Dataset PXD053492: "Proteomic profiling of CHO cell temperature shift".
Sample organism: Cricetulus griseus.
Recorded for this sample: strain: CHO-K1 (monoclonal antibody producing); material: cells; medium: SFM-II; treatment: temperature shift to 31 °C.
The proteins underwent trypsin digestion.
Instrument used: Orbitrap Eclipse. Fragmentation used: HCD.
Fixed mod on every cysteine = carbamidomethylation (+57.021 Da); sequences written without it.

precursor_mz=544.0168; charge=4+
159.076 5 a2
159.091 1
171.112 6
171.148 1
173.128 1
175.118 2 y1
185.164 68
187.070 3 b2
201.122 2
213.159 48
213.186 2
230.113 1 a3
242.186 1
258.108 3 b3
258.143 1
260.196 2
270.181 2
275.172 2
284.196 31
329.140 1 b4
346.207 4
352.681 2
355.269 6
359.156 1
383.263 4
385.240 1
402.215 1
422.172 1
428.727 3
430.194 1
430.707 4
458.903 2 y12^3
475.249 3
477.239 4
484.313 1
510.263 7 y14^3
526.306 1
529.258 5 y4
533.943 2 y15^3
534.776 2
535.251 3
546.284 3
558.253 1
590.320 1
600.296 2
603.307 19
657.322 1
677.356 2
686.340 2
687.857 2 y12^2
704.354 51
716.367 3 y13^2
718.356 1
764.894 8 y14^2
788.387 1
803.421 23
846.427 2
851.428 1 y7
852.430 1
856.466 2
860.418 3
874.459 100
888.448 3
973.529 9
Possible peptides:
* DAAASASAPGPQGLQHGKPPCR	90%
Precursor error: -5.2 ppm
Matched intensity: 10%
From protein: Sulfhydryl oxidase (Gfer, A0A8C2N2F4)
Taxon: Cricetulus griseus
Measured neutral mass: 2172.038 Da
Looks chimeric with: IVAVTGAEAQK, 2+, precursor 543.81. Ions: b2 213.159, y2 275.172, b3 284.196, y3 346.207, b4 383.263, y4 475.249, b5 484.313, y5 546.284, y6 603.307, y7 704.354, y8 803.421, y9 874.459, y10 973.529